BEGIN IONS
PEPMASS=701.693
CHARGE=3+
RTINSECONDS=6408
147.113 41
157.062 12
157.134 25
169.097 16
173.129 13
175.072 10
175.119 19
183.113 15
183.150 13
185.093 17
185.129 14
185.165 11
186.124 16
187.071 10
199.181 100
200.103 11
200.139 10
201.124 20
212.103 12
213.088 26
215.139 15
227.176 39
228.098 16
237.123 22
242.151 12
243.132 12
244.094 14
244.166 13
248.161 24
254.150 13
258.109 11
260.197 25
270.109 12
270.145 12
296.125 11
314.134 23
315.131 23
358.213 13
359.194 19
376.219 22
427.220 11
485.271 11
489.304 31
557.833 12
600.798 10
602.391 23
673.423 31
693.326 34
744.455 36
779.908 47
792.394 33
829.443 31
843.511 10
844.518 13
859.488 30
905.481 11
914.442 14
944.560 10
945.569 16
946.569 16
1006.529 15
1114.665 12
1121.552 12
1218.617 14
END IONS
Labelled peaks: 147.113 y1 +K, 248.161 y2 +T, 376.219 y3 +Q, 489.304 y4 +L, 602.391 y5 +L, 673.423 y6 +A, 744.455 y7 +A, 859.488 y8 +D, 227.176 b2 +LL, 914.442 b8, 358.213 y3-H2O, 359.194 y3-NH3, 485.271 y9-H2O 2+, 199.181 a2, 258.109 int DAA, 315.131 int AQD
Proposed sequence: LLEEGKDEMAQDAALLQTK
Confidence: confident, 99%
Mods: none; Elemental formula: C89H151N23O33S; Share of listed intensity explained: 38%; Backbone bonds with an ion: 10 of 18; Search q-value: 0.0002; Source protein: Uncharacterized protein F23B12.7 (F23B12.7, Q19753); Species: Caenorhabditis elegans; Observed mass: 2102.057 Da; Order not shown by the fragments: E3-E8, M9-Q11

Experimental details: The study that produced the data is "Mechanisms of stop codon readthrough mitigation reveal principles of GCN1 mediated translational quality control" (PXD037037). The study's record names Caenorhabditis elegans and Homo sapiens. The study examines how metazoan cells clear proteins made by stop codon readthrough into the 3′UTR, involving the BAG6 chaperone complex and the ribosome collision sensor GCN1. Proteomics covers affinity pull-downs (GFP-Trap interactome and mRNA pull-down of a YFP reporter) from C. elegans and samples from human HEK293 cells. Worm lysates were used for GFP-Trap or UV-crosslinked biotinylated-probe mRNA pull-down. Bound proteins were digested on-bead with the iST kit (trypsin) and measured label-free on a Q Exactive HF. Peptides were generated by digestion with trypsin. The instrument in this experiment was Q Exactive HF; ions were fragmented by HCD.